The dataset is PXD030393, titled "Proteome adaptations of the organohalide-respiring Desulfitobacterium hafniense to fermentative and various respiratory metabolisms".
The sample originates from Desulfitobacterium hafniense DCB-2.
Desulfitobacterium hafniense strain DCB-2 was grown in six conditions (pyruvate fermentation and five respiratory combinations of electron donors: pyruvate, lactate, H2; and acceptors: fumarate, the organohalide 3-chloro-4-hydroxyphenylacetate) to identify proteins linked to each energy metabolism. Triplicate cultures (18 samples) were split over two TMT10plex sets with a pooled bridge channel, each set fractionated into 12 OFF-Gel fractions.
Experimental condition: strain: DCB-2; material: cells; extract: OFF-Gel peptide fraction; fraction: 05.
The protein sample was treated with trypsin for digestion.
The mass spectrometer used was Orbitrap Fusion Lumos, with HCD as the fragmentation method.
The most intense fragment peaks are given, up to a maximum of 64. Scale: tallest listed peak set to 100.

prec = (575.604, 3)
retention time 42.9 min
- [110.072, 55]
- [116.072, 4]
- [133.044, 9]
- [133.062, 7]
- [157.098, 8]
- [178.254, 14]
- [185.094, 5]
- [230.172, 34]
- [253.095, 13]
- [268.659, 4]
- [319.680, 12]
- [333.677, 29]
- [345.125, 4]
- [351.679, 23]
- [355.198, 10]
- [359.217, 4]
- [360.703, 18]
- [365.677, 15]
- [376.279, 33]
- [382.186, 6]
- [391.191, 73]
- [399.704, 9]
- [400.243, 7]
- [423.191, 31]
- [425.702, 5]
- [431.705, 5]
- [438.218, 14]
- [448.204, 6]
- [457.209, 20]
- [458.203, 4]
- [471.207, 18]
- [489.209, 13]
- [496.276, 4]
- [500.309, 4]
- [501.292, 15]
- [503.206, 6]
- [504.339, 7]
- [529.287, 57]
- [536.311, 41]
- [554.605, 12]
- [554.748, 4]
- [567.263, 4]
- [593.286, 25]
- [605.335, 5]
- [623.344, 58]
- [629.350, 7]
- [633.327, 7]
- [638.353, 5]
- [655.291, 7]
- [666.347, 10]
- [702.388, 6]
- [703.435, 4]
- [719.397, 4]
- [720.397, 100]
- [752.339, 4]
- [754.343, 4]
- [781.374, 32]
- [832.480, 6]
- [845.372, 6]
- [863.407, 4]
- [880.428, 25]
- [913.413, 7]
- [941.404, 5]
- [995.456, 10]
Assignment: [+229.1629]-M[+15.9949]SEHDC[+57.0215]PSC[+57.0215]K[+229.1629] - 0.99
Molecular formula: C63[13C]8H115N17[15N]2O24S3 | Theoretical neutral mass: 1723.7734 Da | Explained intensity: 62% | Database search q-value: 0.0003 | Protein match: UvrABC system protein A (uvrA, B8FYX7) | Organism: Desulfitobacterium hafniense
Fragment ions:
- [110.072, 55] (Imm-H)
- [116.072, 4] (unassigned)
- [133.044, 9] (Imm-C(cam))
- [133.062, 7] (unassigned)
- [157.098, 8] (internal PS-CO)
- [178.254, 14] (unassigned)
- [185.094, 5] (internal PS)
- [230.172, 34] (tag ion)
- [253.095, 13] (internal HD)
- [268.659, 4] (y2++)
- [319.680, 12] (unassigned)
- [333.677, 29] (unassigned)
- [345.125, 4] (internal C[+57.0215]PS)
- [351.679, 23] (unassigned)
- [355.198, 10] (unassigned)
- [359.217, 4] (unassigned)
- [360.703, 18] (y4++)
- [365.677, 15] (b4++)
- [376.279, 33] (y1)
- [382.186, 6] (unassigned)
- [391.191, 73] (unassigned)
- [399.704, 9] (unassigned)
- [400.243, 7] (b2-CH4SO)
- [423.191, 31] (b5++)
- [425.702, 5] (unassigned)
- [431.705, 5] (unassigned)
- [438.218, 14] (unassigned)
- [448.204, 6] (unassigned)
- [457.209, 20] (unassigned)
- [458.203, 4] (unassigned)
- [471.207, 18] (unassigned)
- [489.209, 13] (unassigned)
- [496.276, 4] (unassigned)
- [500.309, 4] (unassigned)
- [501.292, 15] (unassigned)
- [503.206, 6] (b6++)
- [504.339, 7] (unassigned)
- [529.287, 57] (b3-CH4SO)
- [536.311, 41] (y2)
- [554.605, 12] (unassigned)
- [554.748, 4] (unassigned)
- [567.263, 4] (unassigned)
- [593.286, 25] (b3)
- [605.335, 5] (y3-H2O)
- [623.344, 58] (y3)
- [629.350, 7] (unassigned)
- [633.327, 7] (unassigned)
- [638.353, 5] (unassigned)
- [655.291, 7] (unassigned)
- [666.347, 10] (b4-CH4SO)
- [702.388, 6] (y4-H2O)
- [703.435, 4] (unassigned)
- [719.397, 4] (unassigned)
- [720.397, 100] (y4)
- [752.339, 4] (unassigned)
- [754.343, 4] (unassigned)
- [781.374, 32] (b5-CH4SO)
- [832.480, 6] (unassigned)
- [845.372, 6] (b5)
- [863.407, 4] (y5-NH3)
- [880.428, 25] (y5)
- [913.413, 7] (unassigned)
- [941.404, 5] (b6-CH4SO)
- [995.456, 10] (y6)